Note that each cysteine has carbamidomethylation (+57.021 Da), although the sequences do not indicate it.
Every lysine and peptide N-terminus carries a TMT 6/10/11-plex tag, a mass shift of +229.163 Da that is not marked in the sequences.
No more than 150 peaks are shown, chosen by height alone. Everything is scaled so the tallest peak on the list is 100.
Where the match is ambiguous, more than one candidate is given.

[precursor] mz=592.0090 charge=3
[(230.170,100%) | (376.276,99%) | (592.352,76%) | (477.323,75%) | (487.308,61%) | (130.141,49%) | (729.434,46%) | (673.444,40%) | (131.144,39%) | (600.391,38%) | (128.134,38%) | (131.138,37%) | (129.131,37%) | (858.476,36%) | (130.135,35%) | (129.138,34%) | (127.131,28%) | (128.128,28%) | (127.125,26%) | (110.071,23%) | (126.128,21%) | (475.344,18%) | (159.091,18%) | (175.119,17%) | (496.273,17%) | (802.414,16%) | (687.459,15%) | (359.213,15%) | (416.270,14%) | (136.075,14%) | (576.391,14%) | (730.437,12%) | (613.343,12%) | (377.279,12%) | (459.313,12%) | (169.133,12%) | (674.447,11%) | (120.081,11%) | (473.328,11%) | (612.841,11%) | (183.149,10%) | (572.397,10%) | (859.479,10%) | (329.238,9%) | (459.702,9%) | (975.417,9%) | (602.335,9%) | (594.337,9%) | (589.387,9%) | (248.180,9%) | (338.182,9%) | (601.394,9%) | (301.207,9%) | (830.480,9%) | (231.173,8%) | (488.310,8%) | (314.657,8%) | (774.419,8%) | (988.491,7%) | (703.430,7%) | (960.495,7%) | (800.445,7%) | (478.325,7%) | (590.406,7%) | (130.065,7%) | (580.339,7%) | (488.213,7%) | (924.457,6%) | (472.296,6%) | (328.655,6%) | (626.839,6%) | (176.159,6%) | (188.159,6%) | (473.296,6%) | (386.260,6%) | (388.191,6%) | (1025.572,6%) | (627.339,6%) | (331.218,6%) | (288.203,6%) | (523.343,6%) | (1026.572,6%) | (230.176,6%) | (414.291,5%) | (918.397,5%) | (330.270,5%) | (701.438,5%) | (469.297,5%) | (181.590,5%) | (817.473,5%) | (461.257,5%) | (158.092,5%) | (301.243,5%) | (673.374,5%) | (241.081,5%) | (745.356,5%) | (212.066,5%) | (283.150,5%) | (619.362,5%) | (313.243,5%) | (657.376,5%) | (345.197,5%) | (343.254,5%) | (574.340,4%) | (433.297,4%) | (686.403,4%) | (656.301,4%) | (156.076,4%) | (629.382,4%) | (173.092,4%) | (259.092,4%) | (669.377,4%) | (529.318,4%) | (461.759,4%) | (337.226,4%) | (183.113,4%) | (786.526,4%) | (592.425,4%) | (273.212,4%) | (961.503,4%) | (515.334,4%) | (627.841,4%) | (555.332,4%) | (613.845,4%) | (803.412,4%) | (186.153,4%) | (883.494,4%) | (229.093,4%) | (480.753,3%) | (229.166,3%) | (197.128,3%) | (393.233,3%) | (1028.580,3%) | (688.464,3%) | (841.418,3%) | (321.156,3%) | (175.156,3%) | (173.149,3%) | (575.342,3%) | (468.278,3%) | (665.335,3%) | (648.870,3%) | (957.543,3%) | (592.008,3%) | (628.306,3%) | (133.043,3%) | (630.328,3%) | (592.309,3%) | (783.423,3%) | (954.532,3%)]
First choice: VSAIEEVNNNVK
Est. probability: 0.99
Theoretical neutral mass: 1773.0038 Da
Intensity explained: 52%
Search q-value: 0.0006
Residues whose order the peaks leave open: none
What each peak is: 126.128 = tag reporter | 127.125 = tag reporter | 127.131 = tag reporter | 128.128 = tag reporter | 128.134 = tag reporter | 129.131 = tag reporter | 129.138 = tag reporter | 130.135 = tag reporter | 130.141 = tag reporter | 131.138 = tag reporter | 131.144 = tag reporter | 230.170 = cleaved tag | 231.173 = cleaved tag iso1 | 301.243 = a1 | 329.238 = b1 | 376.276 = y1 | 377.279 = y1 iso1 | 416.270 = b2 | 459.313 = a3 | 469.297 = b3-H2O | 475.344 = y2 | 487.308 = b3 | 488.310 = b3 iso1 | 572.397 = a4 | 589.387 = y3 | 592.008 = p(3+) | 600.391 = b4 | 601.394 = b4 iso1 | 686.403 = y4-NH3 | 701.438 = a5 | 703.430 = y4 | 729.434 = b5 | 730.437 = b5 iso1 | 800.445 = y5-NH3 | 817.473 = y5 | 830.480 = a6 | 858.476 = b6 | 859.479 = b6 iso1 | 957.543 = b7
Probably co-isolated: EHCFDGIPITK/3 at m/z 592.32, with 477.323 = y2 | 496.273 = b2 | 590.406 = y3 | 656.301 = b3 | 687.459 = y4 | 918.397 = b5 | 975.417 = b6

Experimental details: Derived from Sus scrofa domesticus. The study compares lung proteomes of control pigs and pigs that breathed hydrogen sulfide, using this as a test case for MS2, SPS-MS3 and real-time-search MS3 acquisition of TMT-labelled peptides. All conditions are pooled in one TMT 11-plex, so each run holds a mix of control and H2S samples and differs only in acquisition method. Conditions of this sample: material: lung tissue; tmt mix: control and hydrogen sulfide inhalation lung samples; fraction: fraction 4. Cleaved with trypsin. Data were collected with HCD fragmentation on Orbitrap Fusion Lumos.